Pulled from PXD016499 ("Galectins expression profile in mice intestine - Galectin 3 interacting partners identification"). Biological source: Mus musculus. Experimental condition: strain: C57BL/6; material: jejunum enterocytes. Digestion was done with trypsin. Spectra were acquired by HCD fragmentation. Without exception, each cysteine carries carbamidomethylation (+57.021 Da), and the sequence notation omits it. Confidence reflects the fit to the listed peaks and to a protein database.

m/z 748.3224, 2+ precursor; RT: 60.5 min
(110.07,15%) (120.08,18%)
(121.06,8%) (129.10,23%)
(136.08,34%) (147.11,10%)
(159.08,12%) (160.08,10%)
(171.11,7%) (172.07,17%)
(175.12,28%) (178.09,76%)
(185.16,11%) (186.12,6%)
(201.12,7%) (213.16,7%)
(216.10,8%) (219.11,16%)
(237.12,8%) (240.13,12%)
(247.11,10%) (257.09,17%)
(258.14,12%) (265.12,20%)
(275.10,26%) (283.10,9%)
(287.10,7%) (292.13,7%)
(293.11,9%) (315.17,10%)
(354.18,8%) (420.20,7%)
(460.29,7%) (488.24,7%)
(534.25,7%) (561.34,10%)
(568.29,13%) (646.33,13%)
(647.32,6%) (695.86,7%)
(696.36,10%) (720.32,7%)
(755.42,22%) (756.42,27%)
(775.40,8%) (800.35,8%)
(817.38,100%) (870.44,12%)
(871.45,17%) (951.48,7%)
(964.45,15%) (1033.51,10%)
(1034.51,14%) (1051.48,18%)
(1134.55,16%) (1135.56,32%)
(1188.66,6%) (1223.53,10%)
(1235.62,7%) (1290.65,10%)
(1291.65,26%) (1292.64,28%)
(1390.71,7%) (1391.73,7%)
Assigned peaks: {"y1 +R": 175.12, "y3 +NM": 420.20, "y4 +N": 534.25, "y5 +W": 720.32, "y6 +P": 817.38, "y7 +F": 964.45, "y8 +S": 1051.48, "y10 +GD": 1223.53, "b2 +AS": 159.08, "y6-NH3": 800.35, "int NGD": 287.10, "imm. F": 120.08}
Match: ASNGDSFPWNNMR
Match confidence: 99%
Modifications: none
Calculated mass: 1494.6310 Da
Precursor mass error: -0.5 ppm